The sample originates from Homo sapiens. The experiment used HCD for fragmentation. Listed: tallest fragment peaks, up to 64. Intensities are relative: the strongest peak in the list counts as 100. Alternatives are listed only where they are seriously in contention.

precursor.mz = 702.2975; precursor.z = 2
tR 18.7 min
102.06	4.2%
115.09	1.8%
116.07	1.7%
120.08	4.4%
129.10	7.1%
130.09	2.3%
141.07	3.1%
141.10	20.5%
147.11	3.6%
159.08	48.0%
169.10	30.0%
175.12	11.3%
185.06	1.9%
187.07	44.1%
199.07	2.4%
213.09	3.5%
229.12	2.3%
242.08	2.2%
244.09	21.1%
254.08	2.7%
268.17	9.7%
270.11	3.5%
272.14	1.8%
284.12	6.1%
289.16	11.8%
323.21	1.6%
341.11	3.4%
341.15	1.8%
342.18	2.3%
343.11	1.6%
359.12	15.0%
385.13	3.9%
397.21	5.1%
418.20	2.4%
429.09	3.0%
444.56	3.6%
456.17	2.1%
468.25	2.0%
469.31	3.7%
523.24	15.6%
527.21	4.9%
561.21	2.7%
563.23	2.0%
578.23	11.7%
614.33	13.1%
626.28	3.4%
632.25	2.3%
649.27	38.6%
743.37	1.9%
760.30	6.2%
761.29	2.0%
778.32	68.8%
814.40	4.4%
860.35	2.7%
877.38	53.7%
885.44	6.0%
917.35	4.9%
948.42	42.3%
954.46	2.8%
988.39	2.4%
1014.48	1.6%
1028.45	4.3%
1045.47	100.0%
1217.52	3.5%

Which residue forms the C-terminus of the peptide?
R, that is, arginine.

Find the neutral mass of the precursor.
Taking the proton mass 1.00728 off the m/z and then multiplying by 2 gives 1402.580 Da.

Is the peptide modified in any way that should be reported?
Yes, list carbamidomethylation on C10.

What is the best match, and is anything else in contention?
{"DAGDPAVEAC[+57.0215]ENR": "99%"}

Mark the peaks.
102.06 Imm-E, 141.10 PA-CO internal, 159.08 a2, 169.10 PA internal, 175.12 y1, 187.07 b2, 213.09 DP internal, 229.12 VE internal, 244.09 b3, 268.17 PAV internal, 270.11 GDP internal, 272.14 y2-NH3, 284.12 DPA internal, 289.16 y2, 341.11 b4-H2O, 341.15 AGDP internal, 359.12 b4, 397.21 PAVE internal, 418.20 y3, 456.17 b5, 468.25 PAVEA internal, 523.24 y9²⁺, 527.21 b6, 561.21 y4-NH3, 578.23 y4, 626.28 b7, 632.25 y5-NH3, 649.27 y5, 760.30 y6-H2O, 761.29 y6-NH3, 778.32 y6, 860.35 y7-NH3, 877.38 y7, 948.42 y8, 1028.45 y9-NH3, 1045.47 y9, 1217.52 y11

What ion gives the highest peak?
m/z 1045.47 is identified as y9, representing the last 9 residues (PAVEACENR), charge 1+.

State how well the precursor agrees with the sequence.
The calculated m/z is 702.2964, so the error is +1.5 ppm.

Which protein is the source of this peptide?
Ribosome quality control complex subunit TCF25 (TCF25, Q9BQ70), residues 531 to 543.